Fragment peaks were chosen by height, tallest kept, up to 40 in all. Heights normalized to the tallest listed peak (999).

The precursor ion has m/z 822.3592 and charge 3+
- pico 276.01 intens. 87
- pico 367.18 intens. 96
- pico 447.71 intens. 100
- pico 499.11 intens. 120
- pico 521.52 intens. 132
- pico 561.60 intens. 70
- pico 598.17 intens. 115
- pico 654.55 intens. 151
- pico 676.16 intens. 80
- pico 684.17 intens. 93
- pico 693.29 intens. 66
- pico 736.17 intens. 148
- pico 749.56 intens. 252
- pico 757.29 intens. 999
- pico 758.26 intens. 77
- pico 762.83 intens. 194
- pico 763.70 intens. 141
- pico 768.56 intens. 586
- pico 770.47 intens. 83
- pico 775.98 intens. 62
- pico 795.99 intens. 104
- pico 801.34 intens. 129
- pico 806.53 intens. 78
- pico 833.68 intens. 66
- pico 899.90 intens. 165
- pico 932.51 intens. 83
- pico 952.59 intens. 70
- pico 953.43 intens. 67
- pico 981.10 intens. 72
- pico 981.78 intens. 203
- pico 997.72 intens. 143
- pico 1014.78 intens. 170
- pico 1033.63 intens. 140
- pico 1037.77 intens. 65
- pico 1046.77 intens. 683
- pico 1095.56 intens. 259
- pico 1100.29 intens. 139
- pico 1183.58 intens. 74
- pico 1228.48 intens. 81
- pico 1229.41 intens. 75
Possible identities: not identified
Precursor neutral mass: 2464.056 Da

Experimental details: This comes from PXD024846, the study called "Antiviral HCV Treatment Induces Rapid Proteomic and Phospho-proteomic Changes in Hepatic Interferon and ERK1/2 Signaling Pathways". Sample species: Homo sapiens. Recorded for this sample: material: liver biopsy; clinical group: chronic hepatitis C virus infection; treatment: before and after direct-acting antiviral therapy mixed in TMT plex. The instrument in this experiment was Orbitrap Fusion. Fragment tolerance: 0.5 m/z.